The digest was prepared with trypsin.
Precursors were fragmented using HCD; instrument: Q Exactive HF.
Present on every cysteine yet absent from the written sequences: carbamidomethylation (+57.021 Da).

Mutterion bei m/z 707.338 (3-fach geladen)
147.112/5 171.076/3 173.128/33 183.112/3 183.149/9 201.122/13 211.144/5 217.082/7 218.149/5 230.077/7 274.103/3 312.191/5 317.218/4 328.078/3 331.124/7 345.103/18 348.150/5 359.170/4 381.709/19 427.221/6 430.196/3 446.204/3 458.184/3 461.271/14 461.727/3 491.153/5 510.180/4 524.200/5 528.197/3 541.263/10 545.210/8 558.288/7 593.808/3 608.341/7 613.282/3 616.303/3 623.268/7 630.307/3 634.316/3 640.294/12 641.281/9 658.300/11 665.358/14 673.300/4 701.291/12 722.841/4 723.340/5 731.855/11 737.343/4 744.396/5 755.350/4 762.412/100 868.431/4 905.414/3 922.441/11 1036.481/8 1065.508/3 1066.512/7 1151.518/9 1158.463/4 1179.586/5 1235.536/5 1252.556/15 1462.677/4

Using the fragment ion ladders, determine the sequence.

The precursor appears at m/z 707.338 with charge 3+; its neutral mass is 2118.992 Da.

From a start of water plus a proton (19.018), the y ions read from the C-terminal end:
y1 147.112: +128.094 = K
y2 218.149: +71.037 = A
y3 317.218: +99.069 = V
y5 461.271: +144.053 = a gap consistent with G + S
y6 608.341: +147.070 = F
y7 665.358: +57.017 = G
y8 762.412: +97.054 = P
y9 922.441: +160.029 = C(+57.02)
y10 1036.481: +114.040 = N
y11 1151.518: +115.037 = D
y12 1252.556: +101.038 = T
y14 1462.677: +210.121 = a gap consistent with L/I + P
Gap between the last y ion and the whole peptide (MH+): 657.32 = a stretch of undetermined residues

b series read N-terminus first; origin at a proton (1.007):
b2 201.122: +200.115 = a gap consistent with L/I + S, or T + V
b4 430.196: +229.074 = a gap consistent with D + N
b5 545.210: +115.014 = D
b6 658.300: +113.090 = L/I
b7 755.350: +97.050 = P
b8 868.431: +113.081 = L/I

Combined: (200.115 Da)(229.074 Da)DLPLTDNCPGF(144.053 Da)VAK. These steps give only the mass of each gap. Leu and Ile weigh the same, so both are written L.

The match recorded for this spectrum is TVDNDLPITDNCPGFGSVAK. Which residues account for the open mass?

- TV: calculated 200.116, observed 200.115
- DN: calculated 229.070, observed 229.074
- GS: calculated 144.053, observed 144.053
Total: 2118.989 Da calculated, 2118.992 Da from the precursor.

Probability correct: 0.99
Matched peaks: 147.112 -> y1; 173.128 -> a2; 183.112 -> b2-H2O; 183.149 -> int. LP-CO; 201.122 -> b2; 211.144 -> int. LP; 217.082 -> int. TD; 218.149 -> y2; 230.077 -> int. DN; 312.191 -> int. PIT; 317.218 -> y3; 331.124 -> int. TDN; 345.103 -> int. DND; 359.170 -> int. PGFG; 381.709 -> y8^2; 430.196 -> b4; 446.204 -> int. PGFGS; 458.184 -> int. DNDL; 461.271 -> y5; 461.727 -> y9^2; 491.153 -> int. TDNC; 528.197 -> b5-NH3; 541.263 -> int. PITDN; 545.210 -> b5; 608.341 -> y6; 630.307 -> a6; 640.294 -> b6-H2O; 641.281 -> b6-NH3; 658.300 -> b6; 665.358 -> y7; 701.291 -> int. PITDNC; 722.841 -> y14-H2O^2; 723.340 -> y14-NH3^2; 731.855 -> y14^2; 737.343 -> b7-H2O; 744.396 -> y8-H2O; 755.350 -> b7; 762.412 -> y8; 868.431 -> b8; 905.414 -> y9-NH3; 922.441 -> y9; 1036.481 -> y10; 1066.512 -> b10-H2O; 1151.518 -> y11; 1235.536 -> y12-NH3; 1252.556 -> y12; 1462.677 -> y14